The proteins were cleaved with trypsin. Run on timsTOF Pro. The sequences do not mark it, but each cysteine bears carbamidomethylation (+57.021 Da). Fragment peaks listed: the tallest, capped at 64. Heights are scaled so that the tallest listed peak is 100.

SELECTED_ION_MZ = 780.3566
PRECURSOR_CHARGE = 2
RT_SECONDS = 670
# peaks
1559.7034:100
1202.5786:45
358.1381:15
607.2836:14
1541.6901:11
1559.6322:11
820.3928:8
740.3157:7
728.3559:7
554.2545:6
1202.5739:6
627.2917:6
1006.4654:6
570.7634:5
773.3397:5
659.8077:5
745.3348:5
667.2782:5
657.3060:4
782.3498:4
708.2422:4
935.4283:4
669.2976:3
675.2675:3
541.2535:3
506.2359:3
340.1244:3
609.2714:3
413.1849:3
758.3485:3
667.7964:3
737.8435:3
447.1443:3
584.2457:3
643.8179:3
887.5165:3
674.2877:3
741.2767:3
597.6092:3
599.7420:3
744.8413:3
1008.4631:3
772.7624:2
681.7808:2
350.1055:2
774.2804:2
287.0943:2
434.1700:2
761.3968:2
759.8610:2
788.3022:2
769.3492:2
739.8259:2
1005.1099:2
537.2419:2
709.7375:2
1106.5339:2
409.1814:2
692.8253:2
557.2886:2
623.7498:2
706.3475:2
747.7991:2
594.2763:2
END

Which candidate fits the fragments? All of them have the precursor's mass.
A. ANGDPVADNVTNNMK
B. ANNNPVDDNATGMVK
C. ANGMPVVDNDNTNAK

The answer is A, ANGDPVADNVTNNMK. For the b and y ions, the match counts are 11 for A, 1 for B and 1 for C.

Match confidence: 99%
Matched peaks:
m/z 340.1244: b(4)-H2O
m/z 358.1381: b(4)
m/z 506.2359: y(4)
m/z 554.2545: b(6)
m/z 607.2836: y(5)
m/z 706.3475: y(6)
m/z 740.3157: b(8)
m/z 744.8413: y(14)++
m/z 820.3928: y(7)
m/z 935.4283: y(8)
m/z 1006.4654: y(9)
m/z 1202.5786: y(11)
m/z 1559.7034: precursor